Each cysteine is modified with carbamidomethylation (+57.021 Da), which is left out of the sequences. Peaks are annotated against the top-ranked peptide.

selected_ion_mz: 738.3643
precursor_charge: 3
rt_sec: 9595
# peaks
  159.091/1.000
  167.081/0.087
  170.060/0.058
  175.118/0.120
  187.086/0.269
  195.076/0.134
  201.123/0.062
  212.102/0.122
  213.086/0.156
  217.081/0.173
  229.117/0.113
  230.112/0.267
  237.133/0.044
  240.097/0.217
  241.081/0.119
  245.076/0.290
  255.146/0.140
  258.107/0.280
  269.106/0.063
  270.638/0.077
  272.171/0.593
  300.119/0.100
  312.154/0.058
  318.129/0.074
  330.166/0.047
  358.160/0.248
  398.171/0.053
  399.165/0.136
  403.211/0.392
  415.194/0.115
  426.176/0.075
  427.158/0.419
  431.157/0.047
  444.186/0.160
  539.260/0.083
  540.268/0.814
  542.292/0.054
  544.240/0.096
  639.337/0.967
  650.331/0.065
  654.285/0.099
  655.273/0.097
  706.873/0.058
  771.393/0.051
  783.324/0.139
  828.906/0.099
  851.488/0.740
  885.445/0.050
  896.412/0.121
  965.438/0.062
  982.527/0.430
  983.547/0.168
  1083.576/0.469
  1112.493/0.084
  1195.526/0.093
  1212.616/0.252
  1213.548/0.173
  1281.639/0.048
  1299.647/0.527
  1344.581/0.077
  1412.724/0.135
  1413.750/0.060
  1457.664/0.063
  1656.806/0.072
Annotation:
imm W 159.091
y1+ 175.118
int LS 201.123
int SE 217.081
int LD 229.117
a2+ 230.112
int VH 237.133
b2-H2O+ 240.097
b2-NH3+ 241.081
int DE 245.076
y2-NH3+ 255.146
b2+ 258.107
int HM 269.106
y4++ 270.638
y2+ 272.171
int SET-H2O 300.119
int ELS-H2O 312.154
int SET 318.129
int ELS 330.166
int LDE 358.160
y3+ 403.211
int WLD 415.194
b3-H2O+ 426.176
b3-NH3+ 427.158
b3+ 444.186
b4-H2O+ 539.260
y4+ 540.268
y9++ 542.292
int EWLD 544.240
y5+ 639.337
y11++ 650.331
b5-H2O+ 654.285
b5-NH3+ 655.273
y12++ 706.873
y13++ 771.393
b6-H2O+ 783.324
y14++ 828.906
y7+ 851.488
y15++ 885.445
b7-H2O+ 896.412
y8+ 982.527
y9+ 1083.576
b9-H2O+ 1112.493
y10+ 1212.616
y11-H2O+ 1281.639
y11+ 1299.647
b11-H2O+ 1344.581
y12+ 1412.724
b12-H2O+ 1457.664
y14+ 1656.806
Proposed peptides: {"QEWLDELSETMLVVHMPR": "secure, 99%"}
Modifications: none
Chemical formula: C97H153N25O30S2
Monoisotopic mass: 2212.0657 Da
Cleavages seen: 15 of 17
Neutral mass: 2212.071 Da
Cleavage: one end was not made by the enzyme
Residues the ladder does not order: Q1-E2, L12-V13

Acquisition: Digestion enzyme: trypsin. These spectra were measured on Q Exactive Plus.